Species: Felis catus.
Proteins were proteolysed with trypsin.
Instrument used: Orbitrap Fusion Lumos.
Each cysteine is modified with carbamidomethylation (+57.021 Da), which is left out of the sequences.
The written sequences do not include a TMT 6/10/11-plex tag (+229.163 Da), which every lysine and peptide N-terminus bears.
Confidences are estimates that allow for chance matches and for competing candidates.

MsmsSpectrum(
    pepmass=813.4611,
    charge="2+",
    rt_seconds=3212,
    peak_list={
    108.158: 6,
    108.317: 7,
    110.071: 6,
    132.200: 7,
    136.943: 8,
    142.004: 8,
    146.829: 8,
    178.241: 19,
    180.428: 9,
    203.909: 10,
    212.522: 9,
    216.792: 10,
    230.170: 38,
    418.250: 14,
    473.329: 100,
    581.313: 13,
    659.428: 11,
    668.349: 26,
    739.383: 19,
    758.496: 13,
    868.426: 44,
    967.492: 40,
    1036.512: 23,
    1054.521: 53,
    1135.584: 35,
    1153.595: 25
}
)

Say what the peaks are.
230.170: cleaved tag
418.250: b2
473.329: y2
581.313: b3
659.428: y4
668.349: b4
739.383: b5
758.496: y5
868.426: b6
967.492: b7
1036.512: b8-H2O
1054.521: b8
1135.584: b9-H2O
1153.595: b9

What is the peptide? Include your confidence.
#1 STYSAEVSVPK: 0.99